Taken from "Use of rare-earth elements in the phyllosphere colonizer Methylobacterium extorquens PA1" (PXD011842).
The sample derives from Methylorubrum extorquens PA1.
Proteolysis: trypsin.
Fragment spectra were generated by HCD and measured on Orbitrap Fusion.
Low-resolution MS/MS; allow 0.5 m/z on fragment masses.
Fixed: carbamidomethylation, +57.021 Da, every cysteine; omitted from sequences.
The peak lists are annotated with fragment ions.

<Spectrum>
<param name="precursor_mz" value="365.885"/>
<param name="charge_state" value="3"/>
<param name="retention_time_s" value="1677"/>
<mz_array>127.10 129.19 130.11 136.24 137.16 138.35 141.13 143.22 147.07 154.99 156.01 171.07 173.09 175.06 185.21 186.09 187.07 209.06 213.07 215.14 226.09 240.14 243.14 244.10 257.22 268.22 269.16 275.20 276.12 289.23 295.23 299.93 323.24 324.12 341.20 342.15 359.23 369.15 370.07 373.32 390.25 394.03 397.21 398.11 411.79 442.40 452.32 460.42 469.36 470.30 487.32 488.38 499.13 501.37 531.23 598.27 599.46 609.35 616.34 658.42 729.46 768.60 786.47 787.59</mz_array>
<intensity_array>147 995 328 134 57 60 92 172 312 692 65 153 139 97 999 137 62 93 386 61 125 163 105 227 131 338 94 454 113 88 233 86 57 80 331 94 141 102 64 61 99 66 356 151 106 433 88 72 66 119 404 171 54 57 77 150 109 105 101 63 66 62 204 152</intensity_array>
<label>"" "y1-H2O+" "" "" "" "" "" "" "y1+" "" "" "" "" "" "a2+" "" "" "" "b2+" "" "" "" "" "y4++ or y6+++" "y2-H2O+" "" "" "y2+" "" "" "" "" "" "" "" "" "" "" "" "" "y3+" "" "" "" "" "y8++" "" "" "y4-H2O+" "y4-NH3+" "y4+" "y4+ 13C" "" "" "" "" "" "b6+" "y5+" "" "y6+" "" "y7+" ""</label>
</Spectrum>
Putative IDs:
1. VLPGIEPDKK | 99%
Calculated mass: 1094.6336 Da; Matched intensity: 45%; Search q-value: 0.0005; Neutral mass: 1094.633 Da; Order not fixed by the main ion series: V1-L2